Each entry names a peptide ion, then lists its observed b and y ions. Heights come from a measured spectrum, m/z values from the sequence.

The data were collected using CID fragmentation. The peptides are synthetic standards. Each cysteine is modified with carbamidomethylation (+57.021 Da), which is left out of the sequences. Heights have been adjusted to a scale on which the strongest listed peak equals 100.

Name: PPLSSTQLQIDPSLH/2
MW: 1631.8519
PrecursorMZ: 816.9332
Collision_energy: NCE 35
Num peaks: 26
269.161 4 y2
308.197 2 b3
356.193 2 y3
395.229 2 b4
453.246 61 y4
482.261 3 b5
525.783 1 y9(2+)
568.273 9 y5
583.309 10 b6
681.357 7 y6
711.367 18 b7
719.880 1 y13(2+)
768.407 10 y14(2+)
809.415 9 y7
824.451 4 b8
922.499 5 y8
952.510 8 b9
1050.558 2 y9
1065.594 15 b10
1151.605 3 y10
1180.621 100 b11
1238.638 2 y11
1277.674 1 b12
1325.670 3 y12
1364.706 2 b13
1477.790 12 b14

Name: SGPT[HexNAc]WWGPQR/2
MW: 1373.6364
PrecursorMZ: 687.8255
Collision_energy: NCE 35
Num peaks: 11
400.230 24 y3
457.252 100 y4
546.241 4 b4
615.799 22 y8(2+)
643.331 99 y5
644.309 36 y9(2+)
732.320 1 b5
829.410 23 y6
918.399 6 b6
975.421 1 b7
1200.532 4 b9

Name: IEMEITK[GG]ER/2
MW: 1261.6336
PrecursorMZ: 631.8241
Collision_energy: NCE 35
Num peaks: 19
243.134 35 b2
304.162 21 y2
374.174 16 b3
380.719 2 y5(2+)
445.241 2 y6(2+)
503.217 36 b4
510.761 93 y7(2+)
544.768 2 b8(2+)
546.299 35 y3
575.282 23 y8(2+)
616.301 24 b5
647.347 100 y4
717.349 7 b6
760.431 61 y5
889.474 41 y6
959.487 16 b7
1020.514 69 y7
1088.529 10 b8
1149.557 4 y8

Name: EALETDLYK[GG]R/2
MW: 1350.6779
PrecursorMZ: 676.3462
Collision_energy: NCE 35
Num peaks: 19
201.087 3 b2
314.171 10 b3
417.257 38 y2
443.214 11 b4
455.243 8 y6(2+)
519.764 12 y7(2+)
544.261 7 b5
576.306 55 y8(2+)
580.320 66 y3
611.825 15 y9(2+)
659.288 22 b6
693.404 40 y4
772.372 10 b7
808.431 40 y5
909.479 100 y6
935.436 7 b8
1038.521 35 y7
1151.605 4 y8
1177.573 12 b9

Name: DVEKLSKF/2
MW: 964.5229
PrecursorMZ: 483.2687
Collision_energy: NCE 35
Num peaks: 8
166.086 6 y1
215.103 5 b2
376.221 15 y6(2+)
400.729 8 b7(2+)
425.755 100 y7(2+)
585.324 1 b5
751.435 20 y6
800.451 4 b7